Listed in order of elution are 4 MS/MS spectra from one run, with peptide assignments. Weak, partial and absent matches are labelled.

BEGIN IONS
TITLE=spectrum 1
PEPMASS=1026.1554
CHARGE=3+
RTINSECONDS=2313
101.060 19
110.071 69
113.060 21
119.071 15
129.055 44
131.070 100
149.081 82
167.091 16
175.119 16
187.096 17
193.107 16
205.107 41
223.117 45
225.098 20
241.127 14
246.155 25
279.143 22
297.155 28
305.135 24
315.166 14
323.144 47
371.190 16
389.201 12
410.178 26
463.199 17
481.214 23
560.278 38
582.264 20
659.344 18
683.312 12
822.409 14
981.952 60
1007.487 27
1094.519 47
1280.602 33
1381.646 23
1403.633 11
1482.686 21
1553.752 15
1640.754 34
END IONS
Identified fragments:
* 323.144 = b3 +NAH
* 410.178 = b4 +S
* 481.214 = b5 +A
* 582.264 = b6 +T
* 683.312 = b7 +T
* 1403.633 = b13
* 305.135 = b3-H2O
* 463.199 = b5-H2O
* 110.071 = imm(H)
ID: NAHSATTWSGQYVGGAEARINTQWLLTSG
Certainty: 0.60
Other candidates: nothing close

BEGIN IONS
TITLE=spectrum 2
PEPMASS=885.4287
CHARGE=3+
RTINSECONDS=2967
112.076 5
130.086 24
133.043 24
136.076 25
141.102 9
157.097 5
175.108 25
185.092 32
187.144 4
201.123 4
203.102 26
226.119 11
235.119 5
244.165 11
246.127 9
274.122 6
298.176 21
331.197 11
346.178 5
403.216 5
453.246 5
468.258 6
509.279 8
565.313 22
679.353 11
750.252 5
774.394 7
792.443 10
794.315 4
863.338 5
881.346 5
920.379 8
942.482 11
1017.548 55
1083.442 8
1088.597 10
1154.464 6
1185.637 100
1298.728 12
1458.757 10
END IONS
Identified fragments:
* 244.165 = y2 +PK
* 331.197 = y3 +S
* 468.258 = y4 +H
* 565.313 = y5 +P
* 679.353 = y6 +N
* 792.443 = y7 +I
* 1017.548 = y9 +PQ
* 509.279 = y9(2+)
* 1088.597 = y10 +A
* 1185.637 = y11 +P
* 1298.728 = y12 +L
* 1458.757 = y13 +C[Carbamidomethyl]
* 203.102 = b2 +TT
* 403.216 = b4 +LS
* 920.379 = b9
* 1083.442 = b10 +Y
* 130.086 = y1-NH3
* 157.097 = y3-H2O(2+)
* 226.119 = y4-NH3(2+)
* 185.092 = b2-H2O
* 298.176 = b3-H2O
* 175.108 = a2
* 201.123 = internal LS
* 235.119 = internal PH
* 246.127 = internal LC[Carbamidomethyl]-CO
* 274.122 = internal LC[Carbamidomethyl]
* 453.246 = internal PQIN
* 133.043 = imm(C(cam))
* 136.076 = imm(Y)
ID: TTLSN[Deamidated]GGC[Carbamidomethyl]QYLC[Carbamidomethyl]LPAPQINPHSPK
Certainty: 0.85
Other candidates: TTLSNGGC[Carbamidomethyl]Q[Deamidated]YLC[Carbamidomethyl]LPAPQINPHSPK 0.05
These differ only in where the modification sits.

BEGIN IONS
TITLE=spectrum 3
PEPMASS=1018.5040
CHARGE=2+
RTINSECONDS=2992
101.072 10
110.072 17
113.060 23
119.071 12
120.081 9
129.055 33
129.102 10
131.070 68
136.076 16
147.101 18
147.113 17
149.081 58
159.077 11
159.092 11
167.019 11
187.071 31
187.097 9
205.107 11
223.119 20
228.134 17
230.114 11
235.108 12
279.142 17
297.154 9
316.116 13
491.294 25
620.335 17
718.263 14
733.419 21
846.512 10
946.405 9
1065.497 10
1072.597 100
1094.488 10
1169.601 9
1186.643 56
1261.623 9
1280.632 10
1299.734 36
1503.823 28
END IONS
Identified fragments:
* 147.113 = y1 +K
* 491.294 = y4 +TSR
* 620.335 = y5 +E
* 733.419 = y6 +L
* 846.512 = y7 +L
* 1072.597 = y9 +PE
* 1186.643 = y10 +N
* 1299.734 = y11 +L
* 1503.823 = y13 +GF
* 187.071 = b2 +GE
* 316.116 = b3 +E
* 129.102 = y1-H2O
* 1169.601 = y10-NH3
* 718.263 = b7-H2O
* 159.077 = a2
* 228.134 = internal LN
* 120.081 = imm(F)
ID: GEESEGFLNPELLETSRK as its M+1 isotope
Certainty: 0.99
Other candidates: nothing close

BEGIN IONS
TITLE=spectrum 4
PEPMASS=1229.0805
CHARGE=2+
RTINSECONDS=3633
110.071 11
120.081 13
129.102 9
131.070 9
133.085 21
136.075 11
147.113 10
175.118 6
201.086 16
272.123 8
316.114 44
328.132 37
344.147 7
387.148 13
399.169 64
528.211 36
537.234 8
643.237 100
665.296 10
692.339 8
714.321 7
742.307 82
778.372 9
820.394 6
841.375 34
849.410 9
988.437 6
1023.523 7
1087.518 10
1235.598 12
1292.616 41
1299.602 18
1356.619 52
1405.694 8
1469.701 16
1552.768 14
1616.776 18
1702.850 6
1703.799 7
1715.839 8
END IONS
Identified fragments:
* 147.113 = y1 +K
* 537.234 = y5
* 665.296 = y6 +Q
* 778.372 = y7 +I
* 849.410 = y8 +A
* 1087.518 = y10 +TH
* 1299.602 = y12 +PD
* 1356.619 = y13 +G
* 1469.701 = y14 +I
* 1616.776 = y15 +F
* 1715.839 = y16 +V
* 328.132 = b3 +C[Pyro-carbamidomethyl]LA
* 399.169 = b4 +A
* 528.211 = b5 +E
* 643.237 = b6 +D
* 742.307 = b7 +V
* 841.375 = b8 +V
* 988.437 = b9 +F
* 129.102 = y1-H2O
* 1023.523 = y10-CH4SO
* 1235.598 = y12-CH4SO
* 1292.616 = y13-CH4SO
* 1552.768 = y15-CH4SO
* 201.086 = internal AE
* 272.123 = internal AAE
* 316.114 = internal AED
* 344.147 = internal EDV
* 387.148 = internal AAED
* 110.071 = imm(H)
* 120.081 = imm(F)
ID: C[Pyro-carbamidomethyl]LAAEDVVFIGPDTHAIQAM[Oxidation]GDK
Certainty: 0.70
Other candidates: nothing close

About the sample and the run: The material is from Homo sapiens. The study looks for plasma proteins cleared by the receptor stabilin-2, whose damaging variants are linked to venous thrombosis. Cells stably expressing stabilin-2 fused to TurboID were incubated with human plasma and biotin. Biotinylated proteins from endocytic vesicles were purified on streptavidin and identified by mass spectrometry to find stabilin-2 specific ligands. Sample details: material: cultured cells incubated with human plasma; treatment: human plasma and biotin (TurboID proximity labeling); extract: streptavidin pull-down of biotinylated proteins. Digestion was done with trypsin. MS/MS on Q Exactive, fragmentation by HCD.